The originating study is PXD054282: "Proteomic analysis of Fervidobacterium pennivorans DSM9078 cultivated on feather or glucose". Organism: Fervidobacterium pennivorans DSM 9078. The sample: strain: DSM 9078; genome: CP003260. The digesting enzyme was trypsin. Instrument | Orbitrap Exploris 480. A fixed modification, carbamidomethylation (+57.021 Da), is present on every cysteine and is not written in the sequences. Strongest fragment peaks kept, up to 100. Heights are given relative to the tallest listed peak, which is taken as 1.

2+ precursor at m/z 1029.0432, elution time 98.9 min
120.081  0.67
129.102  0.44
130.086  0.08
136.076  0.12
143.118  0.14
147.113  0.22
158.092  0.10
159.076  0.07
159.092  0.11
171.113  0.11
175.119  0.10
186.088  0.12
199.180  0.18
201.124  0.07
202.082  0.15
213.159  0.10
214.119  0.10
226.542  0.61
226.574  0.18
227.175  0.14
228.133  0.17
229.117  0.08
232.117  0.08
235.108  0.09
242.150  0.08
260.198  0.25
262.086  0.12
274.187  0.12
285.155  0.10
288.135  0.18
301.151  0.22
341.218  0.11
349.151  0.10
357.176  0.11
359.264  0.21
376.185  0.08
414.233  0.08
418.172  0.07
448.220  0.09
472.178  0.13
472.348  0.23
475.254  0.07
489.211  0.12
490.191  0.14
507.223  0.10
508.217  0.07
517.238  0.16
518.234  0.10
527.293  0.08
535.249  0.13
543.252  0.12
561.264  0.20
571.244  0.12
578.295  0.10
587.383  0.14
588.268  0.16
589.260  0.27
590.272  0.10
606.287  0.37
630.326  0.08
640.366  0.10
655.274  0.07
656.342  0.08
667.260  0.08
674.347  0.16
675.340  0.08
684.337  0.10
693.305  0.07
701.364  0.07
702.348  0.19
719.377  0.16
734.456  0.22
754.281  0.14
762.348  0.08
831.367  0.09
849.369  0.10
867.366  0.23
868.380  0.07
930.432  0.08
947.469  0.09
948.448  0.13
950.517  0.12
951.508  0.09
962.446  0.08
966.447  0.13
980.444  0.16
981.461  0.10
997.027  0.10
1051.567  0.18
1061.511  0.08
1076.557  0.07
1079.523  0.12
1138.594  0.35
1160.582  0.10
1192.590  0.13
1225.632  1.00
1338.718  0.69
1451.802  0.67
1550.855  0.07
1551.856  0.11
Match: ASFSNVLLSSTTDFDIVIK
Conf.: 99%
Mods: none | Matched intensity: 56% | Bonds covered: 14 of 18 | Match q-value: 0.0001 | Protein match: Uncharacterized protein (Ferpe_1343, H9UD27) | Taxon: Fervidobacterium pennivorans | Precursor neutral mass: 2056.072 Da
Ion assignments: 120.081 (imm F) | 129.102 (y1-H2O) | 130.086 (y1-NH3) | 147.113 (y1) | 159.076 (b2) | 199.180 (internal LL-CO) | 201.124 (internal LS) | 202.082 (internal SN) | 213.159 (internal VL) | 214.119 (internal NV) | 227.175 (internal LL) | 229.117 (internal DI) | 235.108 (internal SF) | 260.198 (y2) | 288.135 (b3-H2O) | 301.151 (internal SNV) | 349.151 (internal FSN) | 359.264 (y3) | 376.185 (internal FDI) | 414.233 (internal SNVL) | 448.220 (internal FSNV) | 472.348 (y4) | 475.254 (internal FDIV) | 489.211 (b5-H2O) | 490.191 (b5-NH3) | 507.223 (b5) | 578.295 (a6) | 587.383 (y5) | 589.260 (b6-NH3) | 606.287 (b6) | 701.364 (b7-H2O) | 702.348 (b7-NH3) | 719.377 (b7) | 734.456 (y6) | 950.517 (y8) | 1051.567 (y9) | 1138.594 (y10) | 1225.632 (y11) | 1338.718 (y12) | 1451.802 (y13) | 1550.855 (y14) | 1551.856 (y14 isotope)